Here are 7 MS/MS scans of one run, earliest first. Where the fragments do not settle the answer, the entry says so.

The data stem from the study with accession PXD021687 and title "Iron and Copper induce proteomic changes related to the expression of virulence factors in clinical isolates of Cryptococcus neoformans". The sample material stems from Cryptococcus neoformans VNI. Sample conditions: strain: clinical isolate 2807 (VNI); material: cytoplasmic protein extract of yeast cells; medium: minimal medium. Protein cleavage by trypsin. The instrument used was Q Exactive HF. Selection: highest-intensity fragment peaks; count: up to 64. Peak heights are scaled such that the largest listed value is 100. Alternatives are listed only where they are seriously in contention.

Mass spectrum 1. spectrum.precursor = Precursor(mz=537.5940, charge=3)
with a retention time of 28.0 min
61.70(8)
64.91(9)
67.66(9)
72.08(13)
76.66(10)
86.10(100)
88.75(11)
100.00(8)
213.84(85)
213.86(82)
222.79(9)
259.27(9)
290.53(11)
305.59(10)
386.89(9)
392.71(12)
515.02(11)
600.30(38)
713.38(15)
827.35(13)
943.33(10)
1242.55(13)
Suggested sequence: KEGGEVIAGGSYDNSK
How sure: possible
Fragment assignments:
61.70(8) [unknown]
64.91(9) [unknown]
67.66(9) [unknown]
72.08(13) [Imm-V]
76.66(10) [unknown]
86.10(100) [Imm-L/I]
88.75(11) [unknown]
100.00(8) [unknown]
213.84(85) [unknown]
213.86(82) [unknown]
222.79(9) [unknown]
259.27(9) [unknown]
290.53(11) [unknown]
305.59(10) [unknown]
386.89(9) [unknown]
392.71(12) [b8++]
515.02(11) [unknown]
600.30(38) [b6]
713.38(15) [b7]
827.35(13) [y8]
943.33(10) [unknown]
1242.55(13) [unknown]

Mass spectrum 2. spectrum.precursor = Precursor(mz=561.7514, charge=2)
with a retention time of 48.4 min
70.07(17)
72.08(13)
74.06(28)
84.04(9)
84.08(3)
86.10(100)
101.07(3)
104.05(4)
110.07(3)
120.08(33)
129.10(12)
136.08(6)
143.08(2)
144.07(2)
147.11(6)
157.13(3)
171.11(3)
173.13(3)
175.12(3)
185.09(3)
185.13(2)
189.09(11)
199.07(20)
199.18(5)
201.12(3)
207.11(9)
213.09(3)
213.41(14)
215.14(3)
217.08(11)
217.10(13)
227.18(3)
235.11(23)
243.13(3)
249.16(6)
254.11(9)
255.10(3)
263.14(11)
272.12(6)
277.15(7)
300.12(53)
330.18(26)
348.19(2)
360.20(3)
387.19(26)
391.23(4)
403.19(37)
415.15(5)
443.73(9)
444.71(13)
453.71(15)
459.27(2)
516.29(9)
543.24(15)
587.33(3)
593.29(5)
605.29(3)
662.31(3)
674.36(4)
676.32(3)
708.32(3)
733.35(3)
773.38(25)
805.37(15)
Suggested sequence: DTTPDSDKPF
How sure: confident
Theoretical neutral mass: 1121.4877 Da
Fragment assignments:
70.07(17) [Imm-P]
72.08(13) [unknown]
74.06(28) [Imm-T]
84.04(9) [unknown]
84.08(3) [Imm-K-NH3]
86.10(100) [unknown]
101.07(3) [unknown]
104.05(4) [unknown]
110.07(3) [unknown]
120.08(33) [Imm-F]
129.10(12) [unknown]
136.08(6) [unknown]
143.08(2) [unknown]
144.07(2) [unknown]
147.11(6) [unknown]
157.13(3) [unknown]
171.11(3) [unknown]
173.13(3) [unknown]
175.12(3) [unknown]
185.09(3) [unknown]
185.13(2) [unknown]
189.09(11) [a2]
199.07(20) [b2-H2O]
199.18(5) [unknown]
201.12(3) [unknown]
207.11(9) [unknown]
213.09(3) [unknown]
213.41(14) [unknown]
215.14(3) [unknown]
217.08(11) [b2]
217.10(13) [unknown]
227.18(3) [unknown]
235.11(23) [unknown]
243.13(3) [unknown]
249.16(6) [unknown]
254.11(9) [unknown]
255.10(3) [unknown]
263.14(11) [y2]
272.12(6) [unknown]
277.15(7) [unknown]
300.12(53) [b3-H2O]
330.18(26) [unknown]
348.19(2) [unknown]
360.20(3) [unknown]
387.19(26) [unknown]
391.23(4) [y3]
403.19(37) [y7++]
415.15(5) [int(PDSD)]
443.73(9) [unknown]
444.71(13) [y8-H2O++]
453.71(15) [y8++]
459.27(2) [unknown]
516.29(9) [unknown]
543.24(15) [int(PDSDK)]
587.33(3) [unknown]
593.29(5) [y5]
605.29(3) [unknown]
662.31(3) [unknown]
674.36(4) [unknown]
676.32(3) [unknown]
708.32(3) [y6]
733.35(3) [unknown]
773.38(25) [unknown]
805.37(15) [y7]

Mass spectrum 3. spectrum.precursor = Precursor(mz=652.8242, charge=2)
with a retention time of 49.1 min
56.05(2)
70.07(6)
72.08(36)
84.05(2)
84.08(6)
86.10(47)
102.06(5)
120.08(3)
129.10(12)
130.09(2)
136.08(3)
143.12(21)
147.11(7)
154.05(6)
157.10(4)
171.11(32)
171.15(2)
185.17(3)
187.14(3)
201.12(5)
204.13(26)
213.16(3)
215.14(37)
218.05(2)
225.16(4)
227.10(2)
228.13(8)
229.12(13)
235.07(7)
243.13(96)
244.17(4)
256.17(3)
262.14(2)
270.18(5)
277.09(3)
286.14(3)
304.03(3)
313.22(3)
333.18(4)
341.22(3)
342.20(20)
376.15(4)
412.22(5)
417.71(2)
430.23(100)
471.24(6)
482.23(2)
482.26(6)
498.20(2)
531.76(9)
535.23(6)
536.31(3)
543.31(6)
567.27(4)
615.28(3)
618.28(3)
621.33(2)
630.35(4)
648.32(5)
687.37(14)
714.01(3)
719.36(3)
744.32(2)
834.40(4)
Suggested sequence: IEVEM[+15.9949]GSIPEGK
How sure: confident
Theoretical neutral mass: 1303.6330 Da
Fragment assignments:
56.05(2) [unknown]
70.07(6) [Imm-P]
72.08(36) [Imm-V]
84.05(2) [Imm-E-H2O]
84.08(6) [Imm-K-NH3]
86.10(47) [Imm-L/I]
102.06(5) [Imm-E]
120.08(3) [unknown]
129.10(12) [y1-H2O]
130.09(2) [y1-NH3]
136.08(3) [unknown]
143.12(21) [unknown]
147.11(7) [y1]
154.05(6) [unknown]
157.10(4) [unknown]
171.11(32) [unknown]
171.15(2) [unknown]
185.17(3) [unknown]
187.14(3) [unknown]
201.12(5) [int(SI)]
204.13(26) [y2]
213.16(3) [unknown]
215.14(37) [a2]
218.05(2) [unknown]
225.16(4) [unknown]
227.10(2) [int(PE)]
228.13(8) [unknown]
229.12(13) [int(EV)]
235.07(7) [unknown]
243.13(96) [b2]
244.17(4) [unknown]
256.17(3) [unknown]
262.14(2) [unknown]
270.18(5) [unknown]
277.09(3) [int(EM[+15.9949])]
286.14(3) [unknown]
304.03(3) [unknown]
313.22(3) [unknown]
333.18(4) [y3]
341.22(3) [unknown]
342.20(20) [b3]
376.15(4) [int(VEM[+15.9949])]
412.22(5) [y4-H2O]
417.71(2) [y8++]
430.23(100) [y4]
471.24(6) [b4]
482.23(2) [y9++]
482.26(6) [unknown]
498.20(2) [unknown]
531.76(9) [y10++]
535.23(6) [unknown]
536.31(3) [unknown]
543.31(6) [y5]
567.27(4) [unknown]
615.28(3) [unknown]
618.28(3) [b5]
621.33(2) [unknown]
630.35(4) [y6]
648.32(5) [unknown]
687.37(14) [y7]
714.01(3) [unknown]
719.36(3) [unknown]
744.32(2) [b7-H2O]
834.40(4) [y8]

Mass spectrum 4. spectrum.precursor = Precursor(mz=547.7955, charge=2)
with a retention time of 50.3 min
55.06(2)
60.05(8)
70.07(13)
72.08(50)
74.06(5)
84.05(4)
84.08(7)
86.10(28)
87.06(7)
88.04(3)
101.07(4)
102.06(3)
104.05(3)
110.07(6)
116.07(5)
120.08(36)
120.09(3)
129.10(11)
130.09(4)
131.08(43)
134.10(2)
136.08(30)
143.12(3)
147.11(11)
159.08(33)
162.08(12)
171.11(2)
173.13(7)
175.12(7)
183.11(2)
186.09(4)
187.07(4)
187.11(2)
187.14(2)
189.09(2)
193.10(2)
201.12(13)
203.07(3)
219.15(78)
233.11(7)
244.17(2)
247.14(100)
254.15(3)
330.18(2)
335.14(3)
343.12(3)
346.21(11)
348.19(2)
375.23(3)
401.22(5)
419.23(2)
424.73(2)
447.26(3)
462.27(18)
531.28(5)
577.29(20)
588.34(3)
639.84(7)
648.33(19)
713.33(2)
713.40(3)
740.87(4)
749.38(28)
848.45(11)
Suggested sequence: VFVTADSVTR
How sure: confident
Theoretical neutral mass: 1093.5768 Da
Fragment assignments:
55.06(2) [unknown]
60.05(8) [Imm-S]
70.07(13) [unknown]
72.08(50) [Imm-V]
74.06(5) [Imm-T]
84.05(4) [unknown]
84.08(7) [unknown]
86.10(28) [unknown]
87.06(7) [unknown]
88.04(3) [Imm-D]
101.07(4) [unknown]
102.06(3) [unknown]
104.05(3) [unknown]
110.07(6) [unknown]
116.07(5) [unknown]
120.08(36) [Imm-F]
120.09(3) [unknown]
129.10(11) [unknown]
130.09(4) [unknown]
131.08(43) [unknown]
134.10(2) [unknown]
136.08(30) [unknown]
143.12(3) [unknown]
147.11(11) [unknown]
159.08(33) [int(AD-CO)]
162.08(12) [unknown]
171.11(2) [unknown]
173.13(7) [int(VT-CO)]
175.12(7) [y1]
183.11(2) [int(VT-H2O)]
186.09(4) [unknown]
187.07(4) [int(AD)]
187.11(2) [int(SV)]
187.14(2) [unknown]
189.09(2) [unknown]
193.10(2) [unknown]
201.12(13) [int(VT)]
203.07(3) [int(DS)]
219.15(78) [a2]
233.11(7) [unknown]
244.17(2) [unknown]
247.14(100) [b2]
254.15(3) [unknown]
330.18(2) [int(FVT-H2O)]
335.14(3) [unknown]
343.12(3) [unknown]
346.21(11) [b3]
348.19(2) [int(FVT)]
375.23(3) [y3]
401.22(5) [unknown]
419.23(2) [int(FVTA)]
424.73(2) [y8++]
447.26(3) [b4]
462.27(18) [y4]
531.28(5) [unknown]
577.29(20) [y5]
588.34(3) [unknown]
639.84(7) [unknown]
648.33(19) [y6]
713.33(2) [unknown]
713.40(3) [unknown]
740.87(4) [unknown]
749.38(28) [y7]
848.45(11) [y8]

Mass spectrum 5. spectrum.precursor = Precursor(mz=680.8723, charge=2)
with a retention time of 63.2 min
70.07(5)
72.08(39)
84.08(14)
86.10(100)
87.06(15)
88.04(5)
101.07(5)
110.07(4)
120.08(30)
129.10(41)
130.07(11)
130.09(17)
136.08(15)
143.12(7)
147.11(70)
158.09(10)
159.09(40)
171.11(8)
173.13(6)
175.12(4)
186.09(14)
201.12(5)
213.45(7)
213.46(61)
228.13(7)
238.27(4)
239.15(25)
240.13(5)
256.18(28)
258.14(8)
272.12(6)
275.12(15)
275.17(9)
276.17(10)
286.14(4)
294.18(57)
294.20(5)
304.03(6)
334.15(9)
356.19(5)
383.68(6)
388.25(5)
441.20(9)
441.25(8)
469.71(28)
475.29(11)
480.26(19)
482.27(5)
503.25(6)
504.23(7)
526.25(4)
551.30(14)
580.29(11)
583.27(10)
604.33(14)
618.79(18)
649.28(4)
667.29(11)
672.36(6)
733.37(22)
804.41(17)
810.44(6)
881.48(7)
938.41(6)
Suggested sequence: VRPEQTVAWFK
How sure: confident
Theoretical neutral mass: 1359.7299 Da
Fragment assignments:
70.07(5) [Imm-P]
72.08(39) [Imm-V]
84.08(14) [Imm-K-NH3]
86.10(100) [unknown]
87.06(15) [unknown]
88.04(5) [unknown]
101.07(5) [Imm-Q]
110.07(4) [unknown]
120.08(30) [Imm-F]
129.10(41) [y1-H2O]
130.07(11) [unknown]
130.09(17) [y1-NH3]
136.08(15) [unknown]
143.12(7) [unknown]
147.11(70) [y1]
158.09(10) [unknown]
159.09(40) [Imm-W]
171.11(8) [unknown]
173.13(6) [unknown]
175.12(4) [unknown]
186.09(14) [unknown]
201.12(5) [unknown]
213.45(7) [unknown]
213.46(61) [unknown]
228.13(7) [unknown]
238.27(4) [unknown]
239.15(25) [b2-NH3]
240.13(5) [unknown]
256.18(28) [b2]
258.14(8) [unknown]
272.12(6) [unknown]
275.12(15) [unknown]
275.17(9) [unknown]
276.17(10) [y2-H2O]
286.14(4) [unknown]
294.18(57) [y2]
294.20(5) [unknown]
304.03(6) [unknown]
334.15(9) [unknown]
356.19(5) [b6++]
383.68(6) [unknown]
388.25(5) [unknown]
441.20(9) [unknown]
441.25(8) [b8++]
469.71(28) [unknown]
475.29(11) [unknown]
480.26(19) [y3]
482.27(5) [b4]
503.25(6) [unknown]
504.23(7) [unknown]
526.25(4) [unknown]
551.30(14) [y4]
580.29(11) [unknown]
583.27(10) [unknown]
604.33(14) [unknown]
618.79(18) [unknown]
649.28(4) [unknown]
667.29(11) [unknown]
672.36(6) [prec-NH3++]
733.37(22) [unknown]
804.41(17) [unknown]
810.44(6) [unknown]
881.48(7) [b8]
938.41(6) [unknown]

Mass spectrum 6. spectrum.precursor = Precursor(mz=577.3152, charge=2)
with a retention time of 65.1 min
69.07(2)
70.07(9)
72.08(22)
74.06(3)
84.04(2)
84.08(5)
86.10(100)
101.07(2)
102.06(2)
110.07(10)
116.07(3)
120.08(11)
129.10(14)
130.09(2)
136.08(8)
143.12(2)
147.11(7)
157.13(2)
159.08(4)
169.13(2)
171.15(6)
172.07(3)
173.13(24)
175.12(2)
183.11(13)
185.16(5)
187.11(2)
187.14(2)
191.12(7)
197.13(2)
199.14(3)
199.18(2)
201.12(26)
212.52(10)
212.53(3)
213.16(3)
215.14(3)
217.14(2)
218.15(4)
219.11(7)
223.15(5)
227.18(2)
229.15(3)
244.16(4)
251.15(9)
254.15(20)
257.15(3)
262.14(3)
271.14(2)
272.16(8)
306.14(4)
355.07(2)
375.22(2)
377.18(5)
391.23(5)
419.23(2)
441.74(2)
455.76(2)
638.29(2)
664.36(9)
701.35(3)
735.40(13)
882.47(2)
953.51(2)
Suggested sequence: ISAFASPYVAK
How sure: confident
Theoretical neutral mass: 1152.6179 Da
Fragment assignments:
69.07(2) [unknown]
70.07(9) [Imm-P]
72.08(22) [Imm-V]
74.06(3) [unknown]
84.04(2) [unknown]
84.08(5) [Imm-K-NH3]
86.10(100) [Imm-L/I]
101.07(2) [unknown]
102.06(2) [unknown]
110.07(10) [unknown]
116.07(3) [unknown]
120.08(11) [Imm-F]
129.10(14) [y1-H2O]
130.09(2) [y1-NH3]
136.08(8) [Imm-Y]
143.12(2) [unknown]
147.11(7) [y1]
157.13(2) [unknown]
159.08(4) [int(SA)]
169.13(2) [unknown]
171.15(6) [unknown]
172.07(3) [unknown]
173.13(24) [a2]
175.12(2) [unknown]
183.11(13) [b2-H2O]
185.16(5) [unknown]
187.11(2) [unknown]
187.14(2) [unknown]
191.12(7) [int(AF-CO)]
197.13(2) [unknown]
199.14(3) [unknown]
199.18(2) [unknown]
201.12(26) [b2]
212.52(10) [unknown]
212.53(3) [unknown]
213.16(3) [unknown]
215.14(3) [unknown]
217.14(2) [unknown]
218.15(4) [y2]
219.11(7) [int(AF)]
223.15(5) [unknown]
227.18(2) [unknown]
229.15(3) [unknown]
244.16(4) [a3]
251.15(9) [unknown]
254.15(20) [b3-H2O]
257.15(3) [unknown]
262.14(3) [unknown]
271.14(2) [unknown]
272.16(8) [b3]
306.14(4) [int(SAF)]
355.07(2) [unknown]
375.22(2) [unknown]
377.18(5) [int(SAFA)]
391.23(5) [a4]
419.23(2) [b4]
441.74(2) [y8++]
455.76(2) [unknown]
638.29(2) [unknown]
664.36(9) [y6]
701.35(3) [unknown]
735.40(13) [y7]
882.47(2) [y8]
953.51(2) [y9]

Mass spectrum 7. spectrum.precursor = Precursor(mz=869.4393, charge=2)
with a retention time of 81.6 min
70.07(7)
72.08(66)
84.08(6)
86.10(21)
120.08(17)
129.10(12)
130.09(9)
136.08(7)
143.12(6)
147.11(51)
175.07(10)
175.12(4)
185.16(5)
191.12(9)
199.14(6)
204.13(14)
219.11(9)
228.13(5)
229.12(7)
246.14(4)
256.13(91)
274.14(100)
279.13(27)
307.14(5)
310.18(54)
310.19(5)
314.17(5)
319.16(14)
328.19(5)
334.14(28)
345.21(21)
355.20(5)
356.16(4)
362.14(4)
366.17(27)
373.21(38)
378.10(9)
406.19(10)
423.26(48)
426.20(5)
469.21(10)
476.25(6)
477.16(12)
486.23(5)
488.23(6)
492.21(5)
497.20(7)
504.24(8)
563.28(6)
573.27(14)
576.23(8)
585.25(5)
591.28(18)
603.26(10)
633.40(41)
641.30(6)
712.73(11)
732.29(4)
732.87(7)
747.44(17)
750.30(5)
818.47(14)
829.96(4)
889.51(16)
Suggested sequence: SSVVDDM[+15.9949]VAANPILYK
How sure: confident
Theoretical neutral mass: 1736.8655 Da
Fragment assignments:
70.07(7) [Imm-P]
72.08(66) [Imm-V]
84.08(6) [Imm-K-NH3]
86.10(21) [Imm-L/I]
120.08(17) [unknown]
129.10(12) [y1-H2O]
130.09(9) [y1-NH3]
136.08(7) [Imm-Y]
143.12(6) [unknown]
147.11(51) [y1]
175.07(10) [b2]
175.12(4) [unknown]
185.16(5) [unknown]
191.12(9) [unknown]
199.14(6) [int(VV)]
204.13(14) [unknown]
219.11(9) [unknown]
228.13(5) [unknown]
229.12(7) [unknown]
246.14(4) [a3]
256.13(91) [b3-H2O]
274.14(100) [b3]
279.13(27) [unknown]
307.14(5) [unknown]
310.18(54) [y2]
310.19(5) [unknown]
314.17(5) [int(VVD)]
319.16(14) [unknown]
328.19(5) [unknown]
334.14(28) [unknown]
345.21(21) [a4]
355.20(5) [b4-H2O]
356.16(4) [unknown]
362.14(4) [int(DM[+15.9949]V)]
366.17(27) [unknown]
373.21(38) [b4]
378.10(9) [int(DDM[+15.9949])]
406.19(10) [unknown]
423.26(48) [y3]
426.20(5) [unknown]
469.21(10) [unknown]
476.25(6) [unknown]
477.16(12) [int(VDDM[+15.9949])]
486.23(5) [unknown]
488.23(6) [b5]
492.21(5) [unknown]
497.20(7) [unknown]
504.24(8) [unknown]
563.28(6) [unknown]
573.27(14) [unknown]
576.23(8) [unknown]
585.25(5) [b6-H2O]
591.28(18) [unknown]
603.26(10) [b6]
633.40(41) [y5]
641.30(6) [unknown]
712.73(11) [unknown]
732.29(4) [b7-H2O]
732.87(7) [y13++]
747.44(17) [y6]
750.30(5) [b7]
818.47(14) [y7]
829.96(4) [unknown]
889.51(16) [y8]